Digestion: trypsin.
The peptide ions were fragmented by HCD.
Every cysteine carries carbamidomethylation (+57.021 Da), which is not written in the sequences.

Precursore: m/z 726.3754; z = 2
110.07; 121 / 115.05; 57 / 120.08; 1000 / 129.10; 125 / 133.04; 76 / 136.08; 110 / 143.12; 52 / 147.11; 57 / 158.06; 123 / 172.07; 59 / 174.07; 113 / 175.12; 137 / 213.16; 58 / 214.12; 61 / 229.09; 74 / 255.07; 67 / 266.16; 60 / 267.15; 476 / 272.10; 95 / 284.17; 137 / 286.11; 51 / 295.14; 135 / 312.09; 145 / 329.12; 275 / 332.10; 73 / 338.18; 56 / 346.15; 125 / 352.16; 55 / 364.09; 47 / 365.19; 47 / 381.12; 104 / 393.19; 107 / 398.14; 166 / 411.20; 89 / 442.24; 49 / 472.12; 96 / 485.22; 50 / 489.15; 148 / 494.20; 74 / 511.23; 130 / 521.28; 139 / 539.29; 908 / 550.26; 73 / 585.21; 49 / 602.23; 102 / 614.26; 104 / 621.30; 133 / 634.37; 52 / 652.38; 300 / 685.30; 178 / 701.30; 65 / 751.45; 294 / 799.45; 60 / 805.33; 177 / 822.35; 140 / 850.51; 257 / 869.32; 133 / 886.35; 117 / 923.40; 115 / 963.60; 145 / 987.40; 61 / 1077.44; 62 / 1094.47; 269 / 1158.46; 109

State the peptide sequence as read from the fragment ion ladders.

The precursor m/z of 726.3754 at charge 2+ translates to a neutral mass of 1450.736 Da.

y series from the C-terminal end, starting value H2O + H+ (19.018):
y1 147.11: +128.09 = K
y2 284.17: +137.06 = H
y4 442.24: +158.07 = possibly A + S, or G + T (order not shown)
y5 539.29: +97.05 = P
y6 652.38: +113.09 = L/I
y7 751.45: +99.07 = V
y8 850.51: +99.06 = V
y9 963.60: +113.09 = L/I
How far from the last y ion to MH+? 488.14 = a stretch of undetermined residues

Here is the b series, read from the N-terminus and starting from a proton (1.007):
b1 158.06: +157.05 = N with the terminal +43.01
b2 272.10: +114.04 = N
b3 329.12: +57.02 = G
b4 489.15: +160.03 = C(+57.02)
b5 602.23: +113.08 = L/I
b6 701.30: +99.07 = V

The steps fix (carb)-NNGCLVVLP<158.07>HK, where a mass stands for residues that they leave open. Mass does not tell L from I, so L stands for either.

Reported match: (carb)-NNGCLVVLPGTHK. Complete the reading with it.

158.07 Da is GT, whose residues add up to 158.069.
Whole peptide: calculated 1450.735 Da, measured 1450.736.

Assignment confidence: 0.99
Labelled peaks:
| m/z | ion |
|---|---|
| 147.11 | y1 |
| 284.17 | y2 |
| 442.24 | y4 |
| 539.29 | y5 |
| 652.38 | y6 |
| 751.45 | y7 |
| 850.51 | y8 |
| 963.60 | y9 |
| 158.06 | b1 |
| 272.10 | b2 |
| 329.12 | b3 |
| 489.15 | b4 |
| 602.23 | b5 |
| 701.30 | b6 |
| 129.10 | y1-H2O |
| 266.16 | y2-H2O |
| 521.28 | y5-H2O |
| 634.37 | y6-H2O |
| 255.07 | b2-NH3 |
| 312.09 | b3-NH3 |
| 472.12 | b4-NH3 |
| 585.21 | b5-NH3 |
| 172.07 | int. NG |
| 213.16 | int. LV |
| 332.10 | int. NGC |
| 393.19 | int. PGTH |
| 110.07 | immonium H |
| 133.04 | immonium C(cam) |